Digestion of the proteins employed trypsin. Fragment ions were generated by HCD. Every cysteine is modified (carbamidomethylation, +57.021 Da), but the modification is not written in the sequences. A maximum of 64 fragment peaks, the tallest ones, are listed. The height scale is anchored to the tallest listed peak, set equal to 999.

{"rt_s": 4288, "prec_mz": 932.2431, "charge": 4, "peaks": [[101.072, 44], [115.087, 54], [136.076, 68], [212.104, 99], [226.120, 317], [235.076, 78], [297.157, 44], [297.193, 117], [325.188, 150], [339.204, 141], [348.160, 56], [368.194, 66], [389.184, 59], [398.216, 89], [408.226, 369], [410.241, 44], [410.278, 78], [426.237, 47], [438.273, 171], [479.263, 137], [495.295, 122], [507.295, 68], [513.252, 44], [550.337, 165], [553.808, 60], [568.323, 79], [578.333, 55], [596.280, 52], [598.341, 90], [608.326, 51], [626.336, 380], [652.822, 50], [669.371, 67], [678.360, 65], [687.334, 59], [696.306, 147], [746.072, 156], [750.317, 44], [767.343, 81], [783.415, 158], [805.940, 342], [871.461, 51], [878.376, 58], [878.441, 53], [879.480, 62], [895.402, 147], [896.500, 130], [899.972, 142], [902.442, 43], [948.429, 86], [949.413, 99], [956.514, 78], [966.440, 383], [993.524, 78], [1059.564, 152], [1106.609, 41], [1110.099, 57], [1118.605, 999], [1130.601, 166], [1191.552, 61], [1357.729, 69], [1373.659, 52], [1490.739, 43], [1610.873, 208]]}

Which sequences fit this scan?
1. SM[+15.9949]LSNFAQAPQLSVPGGLLGMPGVNIAYLNTGIGGHK | 99%

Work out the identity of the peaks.
101.072: imm(Q), 136.076: imm(Y), 212.104: internal-PGG, 226.120: internal-PQ, 235.076: b2, 297.157: internal-QAP, 325.188: internal-PGGL, 339.204: internal-PQL, 348.160: b3, 368.194: internal-AQAP, 398.216: y4, 410.241: internal-APQL, 426.237: internal-PQLS, 438.273: internal-PGGLL, 495.295: internal-PGGLLG, 568.323: y6, 669.371: y7, 696.306: b6, 746.072: y23+++, 750.317: b7-NH3, 767.343: b7, 783.415: y8, 805.940: y16++, 871.461: y17++, 878.376: b8-NH3, 879.480: y9-NH3, 895.402: b8, 896.500: y9, 899.972: y18++, 902.442: b9-CH4SO, 948.429: b9-H2O, 949.413: b9-NH3, 956.514: y19++, 966.440: b9, 1059.564: y10, 1110.099: y23-NH3++, 1118.605: y23++, 1130.601: y11, 1191.552: b11, 1357.729: y13, 1373.659: b13-H2O, 1490.739: b14, 1610.873: y16

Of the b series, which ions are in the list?
b2, b3, b6, b7, b8, b9, b11 and b14.

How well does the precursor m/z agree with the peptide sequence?
The calculated m/z is 932.2340, so the error is +9.8 ppm.

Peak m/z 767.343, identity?
At m/z 767.343 the ion is b7, which denotes the first 7 residues (SMLSNFA), charge 1+.